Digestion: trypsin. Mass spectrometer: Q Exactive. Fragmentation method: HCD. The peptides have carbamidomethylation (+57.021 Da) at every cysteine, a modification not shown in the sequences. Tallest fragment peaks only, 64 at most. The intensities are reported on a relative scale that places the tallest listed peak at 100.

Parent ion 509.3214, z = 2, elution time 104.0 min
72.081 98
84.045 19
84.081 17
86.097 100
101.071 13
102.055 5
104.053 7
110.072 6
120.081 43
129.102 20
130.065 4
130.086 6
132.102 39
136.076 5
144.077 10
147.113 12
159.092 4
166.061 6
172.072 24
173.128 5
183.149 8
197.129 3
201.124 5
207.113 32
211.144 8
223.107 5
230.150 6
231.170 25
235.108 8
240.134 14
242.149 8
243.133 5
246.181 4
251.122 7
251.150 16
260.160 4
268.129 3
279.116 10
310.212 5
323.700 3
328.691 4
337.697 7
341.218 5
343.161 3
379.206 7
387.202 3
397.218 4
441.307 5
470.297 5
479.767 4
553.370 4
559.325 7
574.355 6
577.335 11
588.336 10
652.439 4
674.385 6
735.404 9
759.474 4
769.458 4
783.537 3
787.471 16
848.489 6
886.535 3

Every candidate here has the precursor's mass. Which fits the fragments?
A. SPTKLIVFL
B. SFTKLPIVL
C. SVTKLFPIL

B: SFTKLPIVL. Counting the matched b and y ions gives 2 for A, 10 for B and 2 for C.

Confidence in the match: 95%
What each peak is: y1 at 132.102 | y2 at 231.170 | y4 at 441.307 | y7 at 783.537 | b2 at 235.108 | b5 at 577.335 | b6 at 674.385 | b6(2+) at 337.697 | b7 at 787.471 | b8 at 886.535 | b5-H2O at 559.325 | b6-H2O(2+) at 328.691 | b7-H2O at 769.458 | a2 at 207.113 | a7 at 759.474 | int. LP-CO at 183.149 | int. LP at 211.144 | int. TK at 230.150 | int. PIV at 310.212 | imm(V) at 72.081 | imm(K-NH3) at 84.081 | imm(L/I) at 86.097 | imm(F) at 120.081